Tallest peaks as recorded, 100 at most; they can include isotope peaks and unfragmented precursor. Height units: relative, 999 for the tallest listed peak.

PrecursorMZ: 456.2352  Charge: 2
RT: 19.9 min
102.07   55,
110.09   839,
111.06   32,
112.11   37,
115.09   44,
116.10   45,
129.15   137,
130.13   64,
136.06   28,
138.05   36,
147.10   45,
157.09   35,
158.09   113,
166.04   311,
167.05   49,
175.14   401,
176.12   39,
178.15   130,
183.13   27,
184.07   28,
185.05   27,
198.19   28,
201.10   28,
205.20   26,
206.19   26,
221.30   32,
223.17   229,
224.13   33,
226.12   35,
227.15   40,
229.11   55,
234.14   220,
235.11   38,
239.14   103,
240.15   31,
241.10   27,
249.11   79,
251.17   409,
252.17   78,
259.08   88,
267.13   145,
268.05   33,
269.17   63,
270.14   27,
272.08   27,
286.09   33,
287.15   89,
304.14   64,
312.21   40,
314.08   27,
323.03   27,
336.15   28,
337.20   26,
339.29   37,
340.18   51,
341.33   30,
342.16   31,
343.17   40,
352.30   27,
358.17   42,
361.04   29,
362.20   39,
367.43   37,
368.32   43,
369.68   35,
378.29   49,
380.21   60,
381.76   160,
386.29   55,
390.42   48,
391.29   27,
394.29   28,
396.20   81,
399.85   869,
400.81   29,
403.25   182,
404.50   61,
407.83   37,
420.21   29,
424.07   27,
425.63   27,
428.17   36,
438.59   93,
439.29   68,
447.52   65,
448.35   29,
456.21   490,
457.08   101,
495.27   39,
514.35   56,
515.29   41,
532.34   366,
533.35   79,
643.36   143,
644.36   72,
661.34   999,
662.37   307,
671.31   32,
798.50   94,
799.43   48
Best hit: LHEEVER [99%]
PTMs: none; Calculated mass: 910.4508 Da; Precursor mass error: +5.5 ppm; Intensity explained: 57%; Backbone bonds with an ion: 6 of 6; Protein match: Uncharacterized protein (Tb11.01.2310, Q383M5); Taxon: Trypanosoma brucei; Order not fixed by the main ion series: none
Ions assigned: 110.09 = imm H, 157.09 = y1-H2O, 158.09 = y1-NH3, 175.14 = y1, 223.17 = a2, 234.14 = b2-NH3, 251.17 = b2, 267.13 = y4++, 287.15 = y2-NH3, 304.14 = y2, 352.30 = a3, 362.20 = b3-H2O, 380.21 = b3, 399.85 = y6++, 403.25 = y3, 532.34 = y4, 533.35 = y4 isotope, 643.36 = y5-H2O, 661.34 = y5, 662.37 = y5 isotope, 798.50 = y6, 799.43 = y6 isotope

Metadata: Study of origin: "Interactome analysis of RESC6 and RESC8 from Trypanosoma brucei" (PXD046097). Organism of origin: Trypanosoma brucei. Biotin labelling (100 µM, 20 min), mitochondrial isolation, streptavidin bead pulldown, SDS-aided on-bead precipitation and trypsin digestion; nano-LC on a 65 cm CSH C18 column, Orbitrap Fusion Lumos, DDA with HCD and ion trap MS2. The sample: strain: procyclic form 29-13; material: mitochondrial extract; extract: streptavidin pulldown of biotinylated proteins; genotype: RESC8-TurboID, RESC14 RNAi. Proteins were digested with trypsin. Spectra were acquired by HCD fragmentation; the instrument was Orbitrap Fusion Lumos. The fragment scans are low resolution (about ±0.5 m/z).